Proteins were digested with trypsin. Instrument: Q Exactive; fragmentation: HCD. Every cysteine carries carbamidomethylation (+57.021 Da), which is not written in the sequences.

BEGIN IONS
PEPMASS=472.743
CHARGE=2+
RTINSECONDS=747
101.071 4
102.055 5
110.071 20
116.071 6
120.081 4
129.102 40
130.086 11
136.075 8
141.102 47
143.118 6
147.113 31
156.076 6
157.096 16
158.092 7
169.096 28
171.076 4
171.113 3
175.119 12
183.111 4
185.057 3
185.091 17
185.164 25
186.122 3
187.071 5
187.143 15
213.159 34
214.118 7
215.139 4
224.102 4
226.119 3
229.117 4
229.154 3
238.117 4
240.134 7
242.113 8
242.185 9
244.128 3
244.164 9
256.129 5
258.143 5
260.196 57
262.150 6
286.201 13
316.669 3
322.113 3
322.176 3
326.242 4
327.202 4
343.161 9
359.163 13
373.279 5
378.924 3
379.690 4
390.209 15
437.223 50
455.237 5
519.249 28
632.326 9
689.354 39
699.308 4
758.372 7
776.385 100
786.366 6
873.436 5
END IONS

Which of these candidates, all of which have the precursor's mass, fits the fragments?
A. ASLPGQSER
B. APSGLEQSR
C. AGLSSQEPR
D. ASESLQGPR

Answer B: APSGLEQSR. Matched b and y ion counts: 4 for A, 12 for B, 3 for C and 3 for D.

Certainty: almost certain, 99%
Peak identities: 776.385 is y7, 437.223 is y8^2, 141.102 is a2, 689.354 is y6, 519.249 is y4, 169.096 is b2, 185.091 is internal PS, 157.096 is internal PS-CO, 390.209 is y3, 175.119 is y1, 632.326 is y5, 242.113 is internal PSG, 158.092 is y1-NH3, 758.372 is y7-H2O, 240.134 is internal SGL-H2O, 143.118 is internal GL-CO, 262.150 is y2, 258.143 is internal SGL, 873.436 is y8, 256.129 is b3, 102.055 is immonium E, 101.071 is immonium Q, 224.102 is internal PSG-H2O, 238.117 is b3-H2O, 379.690 is y7-H2O^2, 316.669 is y5^2, 171.113 is internal GL